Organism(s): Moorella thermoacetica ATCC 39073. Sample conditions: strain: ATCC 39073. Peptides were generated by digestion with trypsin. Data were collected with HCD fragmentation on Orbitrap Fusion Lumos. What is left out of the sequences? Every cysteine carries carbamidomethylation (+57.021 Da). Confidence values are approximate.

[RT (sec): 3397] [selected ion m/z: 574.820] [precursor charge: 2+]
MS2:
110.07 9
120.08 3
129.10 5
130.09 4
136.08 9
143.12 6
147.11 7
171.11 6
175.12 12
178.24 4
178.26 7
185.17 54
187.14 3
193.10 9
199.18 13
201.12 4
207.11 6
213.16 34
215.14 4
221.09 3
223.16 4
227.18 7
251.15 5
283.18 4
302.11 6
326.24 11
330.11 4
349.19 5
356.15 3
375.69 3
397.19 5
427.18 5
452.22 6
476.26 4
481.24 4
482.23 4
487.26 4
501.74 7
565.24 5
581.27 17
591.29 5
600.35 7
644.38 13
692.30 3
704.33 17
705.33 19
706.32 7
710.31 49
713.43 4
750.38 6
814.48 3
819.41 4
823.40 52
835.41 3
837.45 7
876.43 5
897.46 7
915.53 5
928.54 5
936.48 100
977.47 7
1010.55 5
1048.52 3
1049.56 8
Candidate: VILLEENYR
Conf.: near certain
Competing matches: none
PTMs: none
Chemical formula: C52H85N13O16
Intensity explained: 57%
Bonds covered: 7 of 8
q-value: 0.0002
Precursor neutral mass: 1147.625 Da
Stretches of unproven order: N7-Y8
What each peak is: {"imm(Y)": 136.08, "y1": 175.12, "a2": 185.17, "int. IL-28": 199.18, "b2": 213.16, "int. IL": 227.18, "b3": 326.24, "y3": 452.22, "y4": 581.27, "y5-18": 692.30, "y5": 710.31, "y6": 823.40, "y7": 936.48, "y8": 1049.56}